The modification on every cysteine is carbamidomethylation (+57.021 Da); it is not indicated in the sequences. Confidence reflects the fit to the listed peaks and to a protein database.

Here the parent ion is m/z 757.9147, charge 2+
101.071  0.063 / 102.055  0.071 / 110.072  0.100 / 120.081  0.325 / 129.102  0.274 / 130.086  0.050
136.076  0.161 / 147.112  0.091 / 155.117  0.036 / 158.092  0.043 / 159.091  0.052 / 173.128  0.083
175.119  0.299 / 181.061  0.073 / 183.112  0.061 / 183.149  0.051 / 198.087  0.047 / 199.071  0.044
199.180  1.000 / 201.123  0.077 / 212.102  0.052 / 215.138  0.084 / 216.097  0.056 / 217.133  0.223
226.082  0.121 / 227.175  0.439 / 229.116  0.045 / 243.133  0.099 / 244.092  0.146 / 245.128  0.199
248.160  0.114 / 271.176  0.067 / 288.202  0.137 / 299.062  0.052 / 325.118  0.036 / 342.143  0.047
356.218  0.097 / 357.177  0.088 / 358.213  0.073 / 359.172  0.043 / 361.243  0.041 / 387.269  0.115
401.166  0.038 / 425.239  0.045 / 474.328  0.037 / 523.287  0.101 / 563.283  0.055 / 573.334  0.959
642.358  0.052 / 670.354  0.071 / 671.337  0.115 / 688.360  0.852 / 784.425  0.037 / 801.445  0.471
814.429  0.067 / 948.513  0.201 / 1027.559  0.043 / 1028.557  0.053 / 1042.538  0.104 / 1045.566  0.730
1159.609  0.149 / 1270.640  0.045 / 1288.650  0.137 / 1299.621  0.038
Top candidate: IIENPFLN[Deamidated]GEVIR (secure, 99%)
PTMs: deamidation on N8; Chemical formula: C69H111N17O21; Theoretical neutral mass: 1513.8140 Da; Matched intensity: 81%; Bond coverage: 10 of 12; Protein's organism: Homo sapiens; Residues whose order the peaks leave open: G9-E10
Peak annotations:
- 102.055: imm(E)
- 120.081: imm(F)
- 158.092: y(1)-NH3
- 175.119: y(1)
- 199.180: a(2)
- 201.123: internal-LN[Deamidated]-CO
- 212.102: internal-NP
- 215.138: internal-IE-CO
- 216.097: internal-EN-CO
- 217.133: internal-PF-CO
- 226.082: internal-EN-H2O
- 227.175: b(2)
- 229.116: internal-LN[Deamidated]
- 243.133: internal-IE
- 244.092: internal-EN
- 245.128: internal-PF
- 271.176: y(2)-NH3
- 288.202: y(2)
- 356.218: b(3)
- 357.177: internal-IEN
- 358.213: internal-PFL
- 359.172: internal-NPF
- 387.269: y(3)
- 401.166: internal-N[Deamidated]GEV
- 523.287: y(9)²⁺
- 573.334: y(5)
- 670.354: y(6)-H2O
- 671.337: y(6)-NH3
- 688.360: y(6)
- 784.425: y(7)-NH3
- 801.445: y(7)
- 948.513: y(8)
- 1027.559: y(9)-H2O
- 1028.557: y(9)-H2O 13C
- 1045.566: y(9)
- 1159.609: y(10)
- 1270.640: y(11)-H2O
- 1288.650: y(11)

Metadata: The biological material was derived from Homo sapiens. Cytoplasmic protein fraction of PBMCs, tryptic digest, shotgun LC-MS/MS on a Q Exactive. Recorded for this sample: material: peripheral blood mononuclear cells; treatment: inflammatory stimulation plus dexamethasone; extract: cytoplasmic proteins. The fragments were produced by HCD.